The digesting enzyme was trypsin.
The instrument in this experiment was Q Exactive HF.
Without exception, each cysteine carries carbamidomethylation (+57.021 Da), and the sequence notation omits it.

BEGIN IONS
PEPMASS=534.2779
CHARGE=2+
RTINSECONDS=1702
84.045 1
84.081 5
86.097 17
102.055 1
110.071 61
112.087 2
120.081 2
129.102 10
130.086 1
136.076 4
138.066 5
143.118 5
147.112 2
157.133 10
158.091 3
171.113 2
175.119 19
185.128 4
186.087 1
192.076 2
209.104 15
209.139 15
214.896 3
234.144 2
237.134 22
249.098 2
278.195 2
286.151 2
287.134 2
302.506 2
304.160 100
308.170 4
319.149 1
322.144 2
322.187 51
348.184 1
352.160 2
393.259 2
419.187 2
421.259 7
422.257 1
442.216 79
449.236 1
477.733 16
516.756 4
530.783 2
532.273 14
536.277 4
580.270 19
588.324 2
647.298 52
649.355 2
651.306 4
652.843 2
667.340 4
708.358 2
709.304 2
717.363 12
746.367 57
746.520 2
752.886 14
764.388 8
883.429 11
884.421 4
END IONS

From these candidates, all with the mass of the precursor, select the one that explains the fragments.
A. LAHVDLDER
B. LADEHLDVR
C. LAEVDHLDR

LAHVDLDER, labeled A.

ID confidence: 99%
Annotation:
  84.045 immonium E-H2O
  86.097 immonium L/I
  102.055 immonium E
  110.071 immonium H
  112.087 immonium R-NH3
  157.133 a2
  158.091 y1-NH3
  175.119 y1
  185.128 b2
  209.104 internal AH
  209.139 internal HV-CO
  237.134 internal HV
  286.151 y2-H2O
  287.134 y2-NH3
  304.160 y2
  308.170 internal AHV
  322.187 b3
  352.160 internal HVD
  393.259 a4
  419.187 y3
  421.259 b4
  442.216 y7++
  477.733 y8++
  532.273 y4
  536.277 b5
  647.298 y5
  746.367 y6
  764.388 b7
  883.429 y7